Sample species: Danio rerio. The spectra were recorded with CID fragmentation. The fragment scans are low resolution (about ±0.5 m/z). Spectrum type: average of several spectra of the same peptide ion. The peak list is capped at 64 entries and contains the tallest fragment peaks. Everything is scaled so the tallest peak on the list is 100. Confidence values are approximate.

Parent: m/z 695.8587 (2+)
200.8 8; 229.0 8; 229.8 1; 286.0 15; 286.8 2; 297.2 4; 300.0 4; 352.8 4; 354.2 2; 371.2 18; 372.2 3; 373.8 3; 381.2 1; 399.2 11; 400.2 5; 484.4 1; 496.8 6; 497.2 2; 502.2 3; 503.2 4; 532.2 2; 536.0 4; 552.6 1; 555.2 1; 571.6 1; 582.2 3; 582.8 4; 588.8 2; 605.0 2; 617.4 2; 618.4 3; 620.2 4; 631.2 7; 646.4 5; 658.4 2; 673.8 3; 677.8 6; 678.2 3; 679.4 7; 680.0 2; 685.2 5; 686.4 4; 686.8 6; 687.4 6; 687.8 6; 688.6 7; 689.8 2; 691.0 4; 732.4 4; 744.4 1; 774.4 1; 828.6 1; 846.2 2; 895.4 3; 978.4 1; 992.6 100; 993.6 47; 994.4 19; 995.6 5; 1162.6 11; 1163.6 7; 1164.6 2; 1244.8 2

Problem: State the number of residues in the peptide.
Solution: A total of 12 residues.

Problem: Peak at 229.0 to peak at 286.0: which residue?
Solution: The residue matching the gap of 57.0 is glycine (G), residue mass 57.0.

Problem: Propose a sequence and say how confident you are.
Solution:
* VEGLPYDDELIK (99%)

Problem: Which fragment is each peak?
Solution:
502.2,y4
617.4,y5
732.4,y6
895.4,y7
992.6,y8
496.8,y8(2+)
1162.6,y10
646.4,y11(2+)
229.0,b2
286.0,b3
399.2,b4
774.4,b7
371.2,a4
686.8,prec-H2O(2+)
993.6,y8 13C
1163.6,y10 13C